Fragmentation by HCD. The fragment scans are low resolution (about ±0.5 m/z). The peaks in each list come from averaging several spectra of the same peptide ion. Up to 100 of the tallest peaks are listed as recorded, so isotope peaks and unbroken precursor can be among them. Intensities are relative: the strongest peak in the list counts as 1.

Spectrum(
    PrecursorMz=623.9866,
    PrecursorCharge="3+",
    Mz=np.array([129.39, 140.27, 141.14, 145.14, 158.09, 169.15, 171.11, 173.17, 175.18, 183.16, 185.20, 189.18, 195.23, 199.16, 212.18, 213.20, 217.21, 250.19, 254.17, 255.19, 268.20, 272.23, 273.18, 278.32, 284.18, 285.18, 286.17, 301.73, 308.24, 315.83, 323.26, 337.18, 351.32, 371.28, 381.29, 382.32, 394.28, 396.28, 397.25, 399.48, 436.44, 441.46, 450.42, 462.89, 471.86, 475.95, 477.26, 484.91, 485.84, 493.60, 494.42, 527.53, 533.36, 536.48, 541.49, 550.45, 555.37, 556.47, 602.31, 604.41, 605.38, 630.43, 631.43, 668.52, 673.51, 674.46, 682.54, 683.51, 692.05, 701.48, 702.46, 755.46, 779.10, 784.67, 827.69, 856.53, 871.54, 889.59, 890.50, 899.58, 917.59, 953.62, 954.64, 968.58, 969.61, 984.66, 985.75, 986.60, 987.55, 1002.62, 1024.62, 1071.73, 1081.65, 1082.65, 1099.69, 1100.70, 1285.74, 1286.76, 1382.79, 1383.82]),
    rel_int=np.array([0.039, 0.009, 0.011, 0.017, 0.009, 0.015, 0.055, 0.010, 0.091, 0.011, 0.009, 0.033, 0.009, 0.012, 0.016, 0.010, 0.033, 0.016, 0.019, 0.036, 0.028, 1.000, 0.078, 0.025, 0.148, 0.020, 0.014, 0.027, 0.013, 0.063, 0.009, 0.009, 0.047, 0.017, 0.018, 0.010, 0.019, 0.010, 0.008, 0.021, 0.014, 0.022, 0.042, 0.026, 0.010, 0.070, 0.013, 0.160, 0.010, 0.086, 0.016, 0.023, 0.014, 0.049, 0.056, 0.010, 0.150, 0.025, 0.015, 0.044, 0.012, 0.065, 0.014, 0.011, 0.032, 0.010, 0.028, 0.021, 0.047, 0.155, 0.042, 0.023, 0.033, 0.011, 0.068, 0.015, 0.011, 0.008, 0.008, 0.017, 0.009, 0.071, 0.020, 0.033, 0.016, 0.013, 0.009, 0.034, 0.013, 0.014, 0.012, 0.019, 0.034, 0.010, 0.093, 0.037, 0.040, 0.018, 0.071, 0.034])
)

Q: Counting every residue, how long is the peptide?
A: The peptide has 18 residues.

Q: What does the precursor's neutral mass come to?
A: The m/z less the proton mass (1.00728), all multiplied by 3, is 1868.938 Da.

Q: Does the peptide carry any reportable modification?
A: No reportable modification.

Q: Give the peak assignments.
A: 175.18 y1, 189.18 a2, 217.21 b2, 255.19 y2-NH3, 272.23 y2, 278.32 y5^2, 555.37 y5, 556.47 y5 13C, 755.46 y7, 779.10 y15^2, 827.69 y16^2, 953.62 y9, 954.64 y9 13C

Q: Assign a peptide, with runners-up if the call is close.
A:
  TDPPIGQHAPTSIPADPR	99%